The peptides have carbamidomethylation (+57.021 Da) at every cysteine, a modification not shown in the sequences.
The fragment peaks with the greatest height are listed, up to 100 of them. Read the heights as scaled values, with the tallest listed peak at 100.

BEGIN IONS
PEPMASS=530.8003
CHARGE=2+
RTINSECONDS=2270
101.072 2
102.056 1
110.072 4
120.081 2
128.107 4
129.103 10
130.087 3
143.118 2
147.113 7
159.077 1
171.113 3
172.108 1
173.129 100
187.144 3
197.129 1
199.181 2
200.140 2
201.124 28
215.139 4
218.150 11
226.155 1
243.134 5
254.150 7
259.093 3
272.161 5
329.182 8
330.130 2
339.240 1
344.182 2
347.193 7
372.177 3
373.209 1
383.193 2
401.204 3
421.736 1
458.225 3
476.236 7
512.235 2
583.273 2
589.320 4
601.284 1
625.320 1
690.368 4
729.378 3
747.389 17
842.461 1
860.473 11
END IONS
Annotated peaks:
E immonium	102.056
y1-H2O	129.103
y1-NH3	130.087
int. LG-CO	143.118
y1	147.113
int. GT	159.077
int. LG	171.113
a2	173.129
int. TL-CO	187.144
int. TL-H2O	197.129
y2-H2O	200.140
b2	201.124
int. TL	215.139
y2	218.150
int. LE	243.134
int. LGT-H2O	254.150
int. EE	259.093
int. LGT	272.161
y3-H2O	329.182
int. EEA	330.130
int. TLE	344.182
y3	347.193
int. LEE	372.177
int. GTLE	401.204
y8-H2O++	421.736
y4-H2O	458.225
y4	476.236
y5	589.320
y6	690.368
y7-H2O	729.378
y7	747.389
y8-H2O	842.461
y8	860.473
ID: SLLGTLEEAK
Probability correct: 0.99
Modifications: none
Formula: C46H81N11O17
Calculated mass: 1059.5812 Da
Error: +4.6 ppm
Matched intensity: 91%
Backbone bonds with an ion: 8 of 9
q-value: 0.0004
Taxon: Equus caballus
Neutral mass: 1059.586 Da

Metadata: The sample derives from Equus caballus. Synovial fluid treated with hyaluronidase and filtered; native or ProteoMiner-depleted; trypsin (plus Lys-C for depleted) digestion; nanoLC Q Exactive, 60, 90 or 120 min gradients. Conditions of this sample: material: synovial fluid; extract: native (no depletion). Enzymatic digestion was performed using trypsin. Instrument for these spectra: Q Exactive.